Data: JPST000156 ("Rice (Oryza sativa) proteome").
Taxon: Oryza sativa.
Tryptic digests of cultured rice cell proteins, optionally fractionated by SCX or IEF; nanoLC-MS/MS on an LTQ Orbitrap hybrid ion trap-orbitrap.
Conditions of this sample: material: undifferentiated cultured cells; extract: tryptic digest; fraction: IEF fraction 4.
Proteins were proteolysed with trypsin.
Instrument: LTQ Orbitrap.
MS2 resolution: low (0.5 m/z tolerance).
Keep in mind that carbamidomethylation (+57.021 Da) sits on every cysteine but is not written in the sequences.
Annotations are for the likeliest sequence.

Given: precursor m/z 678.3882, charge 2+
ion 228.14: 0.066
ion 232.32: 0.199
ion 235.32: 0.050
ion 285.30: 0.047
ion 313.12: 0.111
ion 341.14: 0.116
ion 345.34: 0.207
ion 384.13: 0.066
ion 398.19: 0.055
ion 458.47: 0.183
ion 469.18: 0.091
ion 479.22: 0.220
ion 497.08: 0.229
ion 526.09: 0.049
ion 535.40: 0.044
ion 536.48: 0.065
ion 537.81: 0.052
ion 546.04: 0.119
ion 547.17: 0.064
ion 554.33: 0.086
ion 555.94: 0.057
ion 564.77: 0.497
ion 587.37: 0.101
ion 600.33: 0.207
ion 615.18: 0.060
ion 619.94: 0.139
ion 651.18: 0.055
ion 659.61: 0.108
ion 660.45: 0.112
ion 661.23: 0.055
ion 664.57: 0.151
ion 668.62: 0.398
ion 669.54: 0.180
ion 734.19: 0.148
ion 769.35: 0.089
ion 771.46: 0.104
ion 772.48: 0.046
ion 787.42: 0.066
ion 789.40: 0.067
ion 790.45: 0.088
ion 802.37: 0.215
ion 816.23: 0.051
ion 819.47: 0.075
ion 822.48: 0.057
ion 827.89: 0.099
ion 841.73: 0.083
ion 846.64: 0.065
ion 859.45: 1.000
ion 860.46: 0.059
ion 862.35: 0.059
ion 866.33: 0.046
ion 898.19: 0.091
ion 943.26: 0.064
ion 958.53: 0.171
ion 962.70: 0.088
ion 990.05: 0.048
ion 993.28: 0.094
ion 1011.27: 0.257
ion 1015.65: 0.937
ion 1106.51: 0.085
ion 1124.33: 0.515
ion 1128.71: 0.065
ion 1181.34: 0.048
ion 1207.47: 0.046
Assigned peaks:
232.32: y(2)
345.34: y(3)
458.47: y(4)
587.37: y(5)
802.37: y(7)
859.45: y(8)
958.53: y(9)
1015.65: y(10)
1128.71: y(11)
564.77: y(11)²⁺
600.33: y(12)²⁺
228.14: b(3)
341.14: b(4)
398.19: b(5)
497.08: b(6)
554.33: b(7)
769.35: b(9)
1124.33: b(12)
479.22: b(6)-H2O
536.48: b(7)-H2O
1106.51: b(12)-H2O
313.12: a(4)
469.18: a(6)
860.46: y(8) iso1
Candidates, best first: {"GVAIGVGQSEILGR": "confident, 99%"}
Calculated mass: 1354.7569 Da
Error: +3.7 ppm
Explained intensity: 61%
Bonds covered: 10 of 13
Source protein: Os02g0198600 protein (Os02g0198600, Q6H734)
Position in protein: 242-255
Neutral mass: 1354.762 Da
Residues the ladder does not order: G1-V2, Q8-S9, G13-R14